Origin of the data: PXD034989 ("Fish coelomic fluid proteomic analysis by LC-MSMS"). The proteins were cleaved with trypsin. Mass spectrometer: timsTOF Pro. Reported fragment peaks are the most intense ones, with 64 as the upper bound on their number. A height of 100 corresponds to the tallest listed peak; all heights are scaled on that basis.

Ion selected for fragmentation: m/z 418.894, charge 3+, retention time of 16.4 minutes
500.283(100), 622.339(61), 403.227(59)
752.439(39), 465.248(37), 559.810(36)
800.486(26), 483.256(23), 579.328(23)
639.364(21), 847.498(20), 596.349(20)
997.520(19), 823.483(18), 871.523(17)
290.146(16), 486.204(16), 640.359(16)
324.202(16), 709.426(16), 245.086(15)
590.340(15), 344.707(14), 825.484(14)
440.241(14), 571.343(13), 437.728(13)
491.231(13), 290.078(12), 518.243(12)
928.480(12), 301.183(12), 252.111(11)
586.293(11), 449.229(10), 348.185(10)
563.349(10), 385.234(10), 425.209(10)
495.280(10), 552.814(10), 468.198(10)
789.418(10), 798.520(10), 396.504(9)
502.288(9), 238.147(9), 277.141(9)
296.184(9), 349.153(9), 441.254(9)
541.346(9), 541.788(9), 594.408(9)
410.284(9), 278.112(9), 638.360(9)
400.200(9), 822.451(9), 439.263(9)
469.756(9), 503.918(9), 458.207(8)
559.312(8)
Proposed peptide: HNYAIRPLDR
ID confidence: 99%
Mods: none
Chemical formula: C55H87N19O15
Monoisotopic mass: 1253.6629 Da
Explained intensity: 33%
Bonds covered: 6 of 9
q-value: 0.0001
Neutral mass: 1253.660 Da
Annotation: 252.111 b2, 290.146 y2, 349.153 internal NYA, 385.234 y6^2+, 403.227 y3, 468.198 b4-H2O, 483.256 y4-NH3, 486.204 b4, 500.283 y4, 502.288 y8^2+, 559.312 y9^2+, 639.364 y5-NH3, 752.439 y6-NH3, 823.483 y7-NH3